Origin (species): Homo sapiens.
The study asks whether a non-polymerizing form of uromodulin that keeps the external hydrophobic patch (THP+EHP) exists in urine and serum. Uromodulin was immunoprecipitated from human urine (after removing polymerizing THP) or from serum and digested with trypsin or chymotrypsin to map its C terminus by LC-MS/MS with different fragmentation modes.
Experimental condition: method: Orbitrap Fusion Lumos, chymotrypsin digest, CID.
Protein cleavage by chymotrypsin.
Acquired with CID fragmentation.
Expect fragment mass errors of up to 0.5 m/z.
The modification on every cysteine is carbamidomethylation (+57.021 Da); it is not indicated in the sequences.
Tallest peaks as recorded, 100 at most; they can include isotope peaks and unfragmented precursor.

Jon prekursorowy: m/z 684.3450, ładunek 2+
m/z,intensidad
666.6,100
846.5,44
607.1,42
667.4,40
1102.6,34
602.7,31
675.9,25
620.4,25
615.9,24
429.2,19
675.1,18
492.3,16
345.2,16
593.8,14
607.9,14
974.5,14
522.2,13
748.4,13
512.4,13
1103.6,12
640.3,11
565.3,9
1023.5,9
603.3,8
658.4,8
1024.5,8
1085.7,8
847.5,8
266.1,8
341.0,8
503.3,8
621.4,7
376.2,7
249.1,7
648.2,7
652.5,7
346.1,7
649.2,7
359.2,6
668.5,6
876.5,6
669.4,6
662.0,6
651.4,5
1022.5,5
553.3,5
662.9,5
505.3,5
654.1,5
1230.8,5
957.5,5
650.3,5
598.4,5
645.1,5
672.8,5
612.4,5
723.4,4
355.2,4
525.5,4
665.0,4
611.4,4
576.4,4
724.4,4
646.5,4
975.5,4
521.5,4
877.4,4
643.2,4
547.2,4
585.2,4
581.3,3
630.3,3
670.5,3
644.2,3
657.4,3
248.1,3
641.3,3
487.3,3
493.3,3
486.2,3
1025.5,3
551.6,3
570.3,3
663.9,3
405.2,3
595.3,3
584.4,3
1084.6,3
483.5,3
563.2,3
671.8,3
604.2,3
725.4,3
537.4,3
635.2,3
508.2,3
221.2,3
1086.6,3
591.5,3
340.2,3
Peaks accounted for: y_7 = 846.5 | y_9 = 1102.6 | y_5 = 620.4 | y_10(2+) = 615.9 | parent-18(2+) = 675.1 | y_4 = 492.3 | b_10(2+) = 593.8 | y_8 = 974.5 | b_4 = 522.2 | b_6 = 748.4 | y_9 iso1 = 1103.6 | y_5-17 = 603.3 | y_7 iso1 = 847.5 | b_2 = 266.1 | y_5 iso1 = 621.4 | b_3-18 = 376.2 | b_2-17 = 249.1 | b_7 = 876.5 | b_4-17 = 505.3 | y_8-17 = 957.5 | y_8 iso1 = 975.5 | b_7 iso1 = 877.4 | b_2-18 = 248.1 | y_4 iso1 = 493.3 | y_9-18 = 1084.6 | y_5-17 iso1 = 604.2
Suggested sequence: HQQQPEKGPRY
ID confidence: 0.99
PTMs: none
Molecular formula: C59H90N20O18
Bonds covered: 7 of 10
Protein match: Immunoglobulin lambda variable 4-69 (IGLV4-69, A0A075B6H9)
Protein positions: 56-66